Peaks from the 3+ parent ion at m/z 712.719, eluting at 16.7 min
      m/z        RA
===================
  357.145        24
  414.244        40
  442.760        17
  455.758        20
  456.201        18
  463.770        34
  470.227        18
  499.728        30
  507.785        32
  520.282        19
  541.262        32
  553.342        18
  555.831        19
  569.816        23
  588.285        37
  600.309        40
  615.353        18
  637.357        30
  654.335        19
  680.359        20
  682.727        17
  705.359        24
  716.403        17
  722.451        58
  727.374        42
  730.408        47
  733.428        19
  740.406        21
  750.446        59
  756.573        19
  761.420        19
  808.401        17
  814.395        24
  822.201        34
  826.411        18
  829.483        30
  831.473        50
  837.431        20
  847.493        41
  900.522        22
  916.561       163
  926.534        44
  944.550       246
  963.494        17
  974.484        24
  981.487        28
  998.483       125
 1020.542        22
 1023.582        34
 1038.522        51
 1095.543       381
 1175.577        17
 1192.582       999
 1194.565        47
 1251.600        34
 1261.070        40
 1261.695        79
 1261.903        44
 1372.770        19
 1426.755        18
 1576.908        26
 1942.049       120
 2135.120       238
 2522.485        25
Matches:
* PPPPGGKVTIPPPSSSVAISNH - 0.99
Modifications: none | Chemical formula: C96H154N26O29 | Calculated mass: 2135.1375 Da | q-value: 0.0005 | Protein match: Adaptin ear-binding coat-associated protein 1 (Necap1, P69682) | Residues: 188-209 | Species: Rattus norvegicus | Observed mass: 2135.135 Da | Order not shown by the fragments: P3-V8, P13-S14, S16-V17, S20-H22
Fragment matches:
357.145: y3
456.201: int(PPSSS)
463.770: b10-H2O++
470.227: y4
499.728: y10++
541.262: y5
569.816: b12++
588.285: y12-NH3++
680.359: y21+++
705.359: b15++
727.374: y7
730.408: b8
740.406: b16-NH3++
814.395: y8
831.473: b9
837.431: y17-NH3++
916.561: a10
926.534: b10-H2O
944.550: b10
981.487: y10-NH3
998.483: y10
1023.582: b11-H2O
1095.543: y11
1175.577: y12-NH3
1192.582: y12
1942.049: y20

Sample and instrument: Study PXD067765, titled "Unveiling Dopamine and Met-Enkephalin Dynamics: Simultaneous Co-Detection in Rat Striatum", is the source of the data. Derived from Rattus norvegicus. Recorded for this sample: material: striatal slice releasate; extract: C18 microbead capture. These peptides were analyzed without prior protease digestion. What were the spectra measured on? timsTOF Pro 2.